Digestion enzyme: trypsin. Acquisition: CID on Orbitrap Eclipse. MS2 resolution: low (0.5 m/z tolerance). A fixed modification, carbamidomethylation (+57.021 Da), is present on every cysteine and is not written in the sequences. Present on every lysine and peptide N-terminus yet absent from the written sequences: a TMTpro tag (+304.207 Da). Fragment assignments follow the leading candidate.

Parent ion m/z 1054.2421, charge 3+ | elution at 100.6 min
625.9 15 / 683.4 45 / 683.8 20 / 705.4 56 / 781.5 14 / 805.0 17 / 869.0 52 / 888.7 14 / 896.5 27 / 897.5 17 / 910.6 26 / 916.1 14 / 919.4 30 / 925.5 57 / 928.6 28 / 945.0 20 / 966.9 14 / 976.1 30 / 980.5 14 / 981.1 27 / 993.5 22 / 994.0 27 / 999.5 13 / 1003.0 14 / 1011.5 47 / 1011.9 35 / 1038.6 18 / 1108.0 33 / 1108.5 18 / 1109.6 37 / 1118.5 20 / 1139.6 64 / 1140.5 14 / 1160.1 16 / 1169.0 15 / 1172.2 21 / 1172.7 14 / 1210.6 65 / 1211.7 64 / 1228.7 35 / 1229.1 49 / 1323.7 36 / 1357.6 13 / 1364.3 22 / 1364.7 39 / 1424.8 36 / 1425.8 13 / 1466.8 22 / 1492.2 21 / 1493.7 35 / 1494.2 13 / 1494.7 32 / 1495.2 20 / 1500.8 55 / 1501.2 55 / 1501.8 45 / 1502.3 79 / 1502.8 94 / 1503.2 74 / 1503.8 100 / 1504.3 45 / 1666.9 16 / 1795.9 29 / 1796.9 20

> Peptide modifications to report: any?
No, nothing to report.

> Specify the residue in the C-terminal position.
Arginine (R).

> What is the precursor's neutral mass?
3159.704 Da, the result of (m/z minus 1.00728) times 3.

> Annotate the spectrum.
1210.6 (y10), 1139.6 (y9), 925.5 (y7), 705.4 (b4), 869.0 (b10²⁺), 1229.1 (y18²⁺), 1011.5 (b13²⁺), 683.4 (b7²⁺), 1364.7 (y21²⁺), 1109.6 (b15-H2O²⁺), 1323.7 (y11), 1424.8 (y12), 1493.7 (b21²⁺), 976.1 (b12²⁺), 919.4 (b11²⁺), 1795.9 (y15), 910.6 (b11-H2O²⁺), 1172.2 (y17²⁺), 1118.5 (b15²⁺), 1796.9 (y15 iso1), 1038.6 (y8), 805.0 (b9²⁺), 1160.1 (b16-H2O²⁺), 1666.9 (y14), 1169.0 (b16²⁺), 625.9 (b6²⁺), 1140.5 (y9 iso1), 1003.0 (b13-NH3²⁺ or b13-H2O²⁺), 1425.8 (y12 iso1)

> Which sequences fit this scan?
EGVDIKDENQTLATITLQNFFR
Confidence: 0.99

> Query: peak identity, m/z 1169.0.
m/z 1169.0 is due to b16²⁺, that is, the first 16 residues (EGVDIKDENQTLATIT), charge 2+.